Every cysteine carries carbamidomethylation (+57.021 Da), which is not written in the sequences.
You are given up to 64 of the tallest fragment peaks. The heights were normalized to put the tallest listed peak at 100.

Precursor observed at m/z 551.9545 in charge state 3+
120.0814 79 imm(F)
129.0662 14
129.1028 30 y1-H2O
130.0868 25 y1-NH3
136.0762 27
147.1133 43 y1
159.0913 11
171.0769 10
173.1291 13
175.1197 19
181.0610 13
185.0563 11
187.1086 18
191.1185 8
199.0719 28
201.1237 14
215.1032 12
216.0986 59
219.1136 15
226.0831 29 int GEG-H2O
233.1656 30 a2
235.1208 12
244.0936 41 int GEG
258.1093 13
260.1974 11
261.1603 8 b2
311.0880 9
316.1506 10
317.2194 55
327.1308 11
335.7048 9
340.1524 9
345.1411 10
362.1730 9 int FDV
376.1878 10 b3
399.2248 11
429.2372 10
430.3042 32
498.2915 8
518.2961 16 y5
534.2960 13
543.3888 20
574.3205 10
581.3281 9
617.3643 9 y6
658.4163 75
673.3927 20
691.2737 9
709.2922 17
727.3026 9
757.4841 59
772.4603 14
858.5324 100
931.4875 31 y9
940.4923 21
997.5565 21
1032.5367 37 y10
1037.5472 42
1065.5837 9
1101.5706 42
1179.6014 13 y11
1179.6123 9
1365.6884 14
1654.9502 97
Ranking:
  LFDVFTGEQVGEGKK, 0.99
PTMs: none; Precursor error: +0.4 ppm; Explained intensity: 27%

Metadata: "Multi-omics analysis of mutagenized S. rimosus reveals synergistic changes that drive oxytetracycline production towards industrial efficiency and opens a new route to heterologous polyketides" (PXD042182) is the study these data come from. The sample was prepared from Streptomyces rimosus subsp. rimosus. The sample: material: cells. Cleavage enzyme: trypsin. Instrument for these spectra: Q Exactive HF. Note that fragments of known charge are reported as if singly charged.